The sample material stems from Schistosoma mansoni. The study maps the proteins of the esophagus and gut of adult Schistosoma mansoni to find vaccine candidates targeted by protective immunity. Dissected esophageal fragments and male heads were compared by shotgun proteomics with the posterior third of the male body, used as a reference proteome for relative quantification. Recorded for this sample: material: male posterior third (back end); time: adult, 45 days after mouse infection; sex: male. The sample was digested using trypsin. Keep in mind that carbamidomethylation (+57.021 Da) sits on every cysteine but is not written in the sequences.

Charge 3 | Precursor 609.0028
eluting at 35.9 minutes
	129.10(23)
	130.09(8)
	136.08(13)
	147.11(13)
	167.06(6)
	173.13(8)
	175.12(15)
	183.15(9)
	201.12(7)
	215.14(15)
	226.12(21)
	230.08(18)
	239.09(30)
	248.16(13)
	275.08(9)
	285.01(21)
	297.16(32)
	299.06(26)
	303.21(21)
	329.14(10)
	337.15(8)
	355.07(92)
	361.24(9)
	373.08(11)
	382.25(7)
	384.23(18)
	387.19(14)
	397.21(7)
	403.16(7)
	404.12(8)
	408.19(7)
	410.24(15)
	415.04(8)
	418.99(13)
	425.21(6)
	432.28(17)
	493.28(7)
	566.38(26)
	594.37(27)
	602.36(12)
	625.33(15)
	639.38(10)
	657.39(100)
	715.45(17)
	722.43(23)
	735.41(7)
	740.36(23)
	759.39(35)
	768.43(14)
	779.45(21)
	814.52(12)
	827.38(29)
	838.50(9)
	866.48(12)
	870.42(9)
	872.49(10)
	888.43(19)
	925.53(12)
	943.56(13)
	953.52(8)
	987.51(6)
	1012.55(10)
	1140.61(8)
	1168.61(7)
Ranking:
1) INRPIQGSSSQPQALTK | 99%
Modified residues: none
Precursor error: +0.7 ppm
Cleavages seen: 11 of 16
Observed mass: 1823.987 Da
Stretches of unproven order: I1-R3, P4-I5, S10-Q11, P12-Q13
Marked peaks: y1-H2O at 129.10, y1-NH3 at 130.09, y1 at 147.11, y2 at 248.16, internal PQA at 297.16, y3 at 361.24, b3 at 384.23, internal PQAL at 410.24, internal QPQA at 425.21, y4 at 432.28, a5 at 566.38, b5 at 594.37, y6-H2O at 639.38, y6 at 657.39, b6 at 722.43, y7-NH3 at 768.43, b7 at 779.45, b8 at 866.48, y8 at 872.49, a9 at 925.53, b9 at 953.52, a11 at 1140.61, b11 at 1168.61